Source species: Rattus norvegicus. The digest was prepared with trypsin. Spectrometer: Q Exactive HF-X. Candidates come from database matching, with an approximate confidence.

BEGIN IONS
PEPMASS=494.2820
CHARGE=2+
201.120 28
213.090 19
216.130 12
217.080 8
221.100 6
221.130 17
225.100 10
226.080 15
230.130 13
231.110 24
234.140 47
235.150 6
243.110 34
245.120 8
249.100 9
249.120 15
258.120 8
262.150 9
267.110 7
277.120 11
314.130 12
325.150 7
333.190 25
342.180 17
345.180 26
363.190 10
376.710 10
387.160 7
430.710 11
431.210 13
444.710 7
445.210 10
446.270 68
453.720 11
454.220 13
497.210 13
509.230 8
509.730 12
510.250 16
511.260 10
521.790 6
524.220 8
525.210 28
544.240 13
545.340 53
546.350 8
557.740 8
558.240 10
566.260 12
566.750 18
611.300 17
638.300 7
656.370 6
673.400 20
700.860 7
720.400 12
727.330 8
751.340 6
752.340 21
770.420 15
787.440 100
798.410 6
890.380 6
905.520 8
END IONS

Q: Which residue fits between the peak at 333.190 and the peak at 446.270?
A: The observed gap, 113.080, agrees with the residue mass of leucine or isoleucine (L/I), 113.084.

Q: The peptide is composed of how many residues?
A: A total of 9 residues.

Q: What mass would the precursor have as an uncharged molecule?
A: Applying (m/z − 1.00728) × 2 yields 986.549 Da.

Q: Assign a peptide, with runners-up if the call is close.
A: TVNQVLASR 0.99

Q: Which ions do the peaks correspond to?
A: b2 201.120, y2-NH3 245.120, y2 262.150, y3 333.190, y4 446.270, y5 545.340, y6-NH3 656.370, y6 673.400, y7-NH3 770.420, y7 787.440

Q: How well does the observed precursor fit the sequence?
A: Calculated m/z: 494.2827; error: -1.5 ppm.

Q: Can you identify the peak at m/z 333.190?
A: That peak, m/z 333.190, is y3: the last 3 residues (ASR), charge 1+.

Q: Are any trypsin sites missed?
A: None were missed.